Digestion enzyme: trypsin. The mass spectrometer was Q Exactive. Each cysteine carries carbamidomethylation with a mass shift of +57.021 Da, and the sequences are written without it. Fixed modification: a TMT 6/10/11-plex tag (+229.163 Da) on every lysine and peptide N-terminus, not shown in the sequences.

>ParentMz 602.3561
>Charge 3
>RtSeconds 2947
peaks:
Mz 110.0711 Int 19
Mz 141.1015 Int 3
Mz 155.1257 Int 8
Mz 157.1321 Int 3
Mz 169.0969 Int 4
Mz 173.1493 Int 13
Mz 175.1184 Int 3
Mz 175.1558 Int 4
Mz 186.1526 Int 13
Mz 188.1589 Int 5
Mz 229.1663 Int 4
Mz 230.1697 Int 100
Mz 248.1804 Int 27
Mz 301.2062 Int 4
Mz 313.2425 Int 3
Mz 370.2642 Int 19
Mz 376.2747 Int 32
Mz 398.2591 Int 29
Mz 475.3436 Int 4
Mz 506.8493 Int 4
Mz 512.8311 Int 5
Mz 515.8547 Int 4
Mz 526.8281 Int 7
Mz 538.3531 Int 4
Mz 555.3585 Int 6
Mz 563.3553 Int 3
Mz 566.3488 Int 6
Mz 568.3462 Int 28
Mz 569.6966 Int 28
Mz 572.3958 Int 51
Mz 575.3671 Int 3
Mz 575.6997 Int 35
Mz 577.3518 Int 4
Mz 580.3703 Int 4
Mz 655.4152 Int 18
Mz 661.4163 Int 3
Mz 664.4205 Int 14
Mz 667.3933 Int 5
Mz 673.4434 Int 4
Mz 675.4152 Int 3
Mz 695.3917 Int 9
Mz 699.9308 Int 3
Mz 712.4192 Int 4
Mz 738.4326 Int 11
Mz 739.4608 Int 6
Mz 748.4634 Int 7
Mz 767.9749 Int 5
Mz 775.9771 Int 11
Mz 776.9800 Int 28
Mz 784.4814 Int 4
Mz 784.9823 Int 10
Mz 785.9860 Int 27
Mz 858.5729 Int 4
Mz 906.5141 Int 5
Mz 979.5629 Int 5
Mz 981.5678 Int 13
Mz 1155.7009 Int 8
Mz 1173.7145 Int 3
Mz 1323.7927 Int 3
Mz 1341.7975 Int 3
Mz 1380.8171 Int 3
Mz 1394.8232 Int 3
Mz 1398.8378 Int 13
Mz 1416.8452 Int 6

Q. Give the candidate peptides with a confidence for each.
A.
1. PAPAEKT(+79.97)PVK, confident

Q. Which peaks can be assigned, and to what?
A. 230.1697 = whole tag, 572.3958 = y3, 376.2747 = y1, 398.2591 = b2, 568.3462 = b7-H3PO4 2+, 569.6966 = prec-H3PO4 3+, 370.2642 = a2, 655.4152 = y8-H3PO4 2+, 695.3917 = b5, 526.8281 = b6 2+, 566.3488 = b4, 667.3933 = a5, 538.3531 = a4, 475.3436 = y2, 506.8493 = y5-H3PO4 2+

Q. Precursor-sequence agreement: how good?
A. The error is -0.2 ppm, given a calculated m/z of 602.3562.

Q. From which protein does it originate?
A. Histone H1.4 (H1-4, P10412), residues 12 to 21; number of other genes with the same peptide: 1.